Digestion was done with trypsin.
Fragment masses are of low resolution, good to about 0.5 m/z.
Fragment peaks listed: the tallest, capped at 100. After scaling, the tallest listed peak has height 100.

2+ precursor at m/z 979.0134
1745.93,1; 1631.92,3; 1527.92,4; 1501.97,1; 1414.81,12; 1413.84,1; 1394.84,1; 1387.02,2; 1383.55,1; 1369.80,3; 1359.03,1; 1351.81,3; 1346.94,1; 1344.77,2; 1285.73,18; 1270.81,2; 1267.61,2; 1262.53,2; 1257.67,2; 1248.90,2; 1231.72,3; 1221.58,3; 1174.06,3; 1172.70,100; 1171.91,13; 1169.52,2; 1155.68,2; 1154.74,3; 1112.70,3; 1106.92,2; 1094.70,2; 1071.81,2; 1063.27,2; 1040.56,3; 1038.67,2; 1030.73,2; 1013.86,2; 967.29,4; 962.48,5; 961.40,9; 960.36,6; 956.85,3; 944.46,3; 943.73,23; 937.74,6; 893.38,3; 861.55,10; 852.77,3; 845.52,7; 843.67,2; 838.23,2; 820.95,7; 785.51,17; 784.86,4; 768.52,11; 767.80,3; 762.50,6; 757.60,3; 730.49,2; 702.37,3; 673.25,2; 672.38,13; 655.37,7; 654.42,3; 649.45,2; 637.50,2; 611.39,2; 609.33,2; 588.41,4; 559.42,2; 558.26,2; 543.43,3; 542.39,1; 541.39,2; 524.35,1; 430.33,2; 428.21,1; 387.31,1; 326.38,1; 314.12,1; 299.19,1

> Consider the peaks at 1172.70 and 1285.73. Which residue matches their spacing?
Gap: 113.03 | Match: leucine or isoleucine (L/I) | Residue mass: 113.08

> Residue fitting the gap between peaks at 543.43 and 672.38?
The peaks are 128.95 apart, matching glutamate (E) with residue mass 129.04.

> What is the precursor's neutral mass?
Evaluating 2 × (m/z − 1.00728) gives 1956.012 Da.

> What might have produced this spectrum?
  MINALEIPTEGTVYVNGK(+8), 99%

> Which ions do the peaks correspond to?
430.33,b4
543.43,b5
588.41,y5
654.42,b6-H2O
655.37,b6-NH3
672.38,b6
673.25,b6 13C
757.60,a7
768.52,b7-NH3
785.51,b7
845.52,y8
1112.70,b10
1154.74,y11-H2O
1172.70,y11
1270.81,b12
1285.73,y12
1351.81,b13-H2O
1369.80,b13
1414.81,y13
1527.92,y14
1631.92,b15
1745.93,b16

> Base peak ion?
mz=1172.70; ion=y11; description=the last 11 residues (PTEGTVYVNGK), charge 1+

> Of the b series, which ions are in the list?
b4, b5, b6, b7, b10, b12, b13, b15 and b16.

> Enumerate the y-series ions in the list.
y5, y8, y11, y12, y13 and y14.